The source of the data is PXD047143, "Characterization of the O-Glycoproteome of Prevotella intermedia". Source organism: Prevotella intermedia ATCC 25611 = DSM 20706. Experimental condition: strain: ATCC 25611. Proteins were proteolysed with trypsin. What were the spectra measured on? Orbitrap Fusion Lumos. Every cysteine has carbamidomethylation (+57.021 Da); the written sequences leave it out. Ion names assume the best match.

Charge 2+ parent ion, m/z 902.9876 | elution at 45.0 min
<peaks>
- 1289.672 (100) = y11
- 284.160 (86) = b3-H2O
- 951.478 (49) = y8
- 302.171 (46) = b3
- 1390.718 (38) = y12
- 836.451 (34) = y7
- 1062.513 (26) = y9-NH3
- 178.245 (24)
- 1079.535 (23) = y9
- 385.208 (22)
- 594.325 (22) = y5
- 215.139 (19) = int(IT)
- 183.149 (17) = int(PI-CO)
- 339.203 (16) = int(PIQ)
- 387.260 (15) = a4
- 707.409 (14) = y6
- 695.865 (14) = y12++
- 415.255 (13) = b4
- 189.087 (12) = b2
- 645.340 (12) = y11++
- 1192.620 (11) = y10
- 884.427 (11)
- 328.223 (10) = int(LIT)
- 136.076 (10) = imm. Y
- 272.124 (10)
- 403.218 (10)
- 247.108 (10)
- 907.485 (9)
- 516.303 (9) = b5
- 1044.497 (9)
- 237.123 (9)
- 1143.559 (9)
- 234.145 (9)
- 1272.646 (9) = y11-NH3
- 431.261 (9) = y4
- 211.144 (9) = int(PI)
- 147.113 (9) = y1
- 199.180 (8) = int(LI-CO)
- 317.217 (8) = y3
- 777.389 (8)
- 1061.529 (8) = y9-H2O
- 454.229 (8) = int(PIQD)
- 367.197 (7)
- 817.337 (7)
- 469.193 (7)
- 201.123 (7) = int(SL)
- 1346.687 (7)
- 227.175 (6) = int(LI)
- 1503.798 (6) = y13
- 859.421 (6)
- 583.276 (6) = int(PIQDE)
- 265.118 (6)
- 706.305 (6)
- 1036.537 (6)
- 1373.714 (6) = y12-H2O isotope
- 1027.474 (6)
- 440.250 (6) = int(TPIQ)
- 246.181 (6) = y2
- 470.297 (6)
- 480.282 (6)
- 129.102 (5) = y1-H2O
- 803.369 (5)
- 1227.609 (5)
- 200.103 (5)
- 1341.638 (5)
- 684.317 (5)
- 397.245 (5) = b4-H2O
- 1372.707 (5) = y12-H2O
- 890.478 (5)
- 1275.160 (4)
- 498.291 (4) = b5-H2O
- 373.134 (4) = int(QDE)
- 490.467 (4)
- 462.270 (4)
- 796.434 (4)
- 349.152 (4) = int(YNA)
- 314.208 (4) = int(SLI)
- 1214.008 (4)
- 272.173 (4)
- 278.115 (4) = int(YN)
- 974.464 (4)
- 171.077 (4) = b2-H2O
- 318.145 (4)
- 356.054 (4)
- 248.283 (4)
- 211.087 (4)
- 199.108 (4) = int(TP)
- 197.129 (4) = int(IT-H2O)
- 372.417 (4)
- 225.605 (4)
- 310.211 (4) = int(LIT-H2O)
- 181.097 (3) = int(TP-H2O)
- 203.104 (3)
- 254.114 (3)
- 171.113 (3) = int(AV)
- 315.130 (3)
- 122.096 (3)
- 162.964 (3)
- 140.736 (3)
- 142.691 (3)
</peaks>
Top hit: TSLITPIQDEIYNAVK [secure]
Modifications: none; Elemental formula: C81H133N19O27; Calculated monoisotopic mass: 1803.9618 Da; Mass error: -0.7 ppm; Matched intensity: 71%; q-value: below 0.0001; Observed mass: 1803.961 Da; Residues the ladder does not order: T1-S2